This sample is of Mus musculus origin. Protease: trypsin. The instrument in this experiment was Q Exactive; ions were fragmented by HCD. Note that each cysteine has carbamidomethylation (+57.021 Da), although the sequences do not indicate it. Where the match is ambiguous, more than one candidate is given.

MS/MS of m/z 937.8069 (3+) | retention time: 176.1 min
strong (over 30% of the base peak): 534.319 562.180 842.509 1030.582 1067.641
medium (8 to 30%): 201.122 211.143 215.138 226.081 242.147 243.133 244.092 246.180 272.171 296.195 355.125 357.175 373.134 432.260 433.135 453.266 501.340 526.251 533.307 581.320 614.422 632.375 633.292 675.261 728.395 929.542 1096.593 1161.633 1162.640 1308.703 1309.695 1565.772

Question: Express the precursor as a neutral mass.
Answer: 2810.399 Da, obtained as 3 × (m/z − 1.00728).

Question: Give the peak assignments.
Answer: y2 +VK = 246.180, y3 +W = 432.260, y4 +T = 533.307, y5 +V = 632.375, y7 +PL = 842.509, y8 +S = 929.542, y9 +T = 1030.582, y10 +M = 1161.633, y10^2 = 581.320, y11 +F = 1308.703, y13 +EQ = 1565.772, b3 +[Acetyl]-M[Oxidation]EN = 433.135, b4 +E = 562.180, b5 +I = 675.261, int. VT = 201.122, int. PL = 211.143, int. EI-CO = 215.138, int. EN-H2O = 226.081, int. EI = 243.133, int. EN = 244.092, int. ENE-H2O = 355.125, int. NEI = 357.175, int. ENE = 373.134, int. PLLE = 453.266, int. PLLEQF = 728.395, y10 isotope = 1162.640

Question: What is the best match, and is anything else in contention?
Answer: [Acetyl]-M[Oxidation]ENEIFTPLLEQFMTSPLVTWVK
Est. probability: 99%

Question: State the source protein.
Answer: Girdin (Ccdc88a, Q5SNZ0), residues 1 to 23.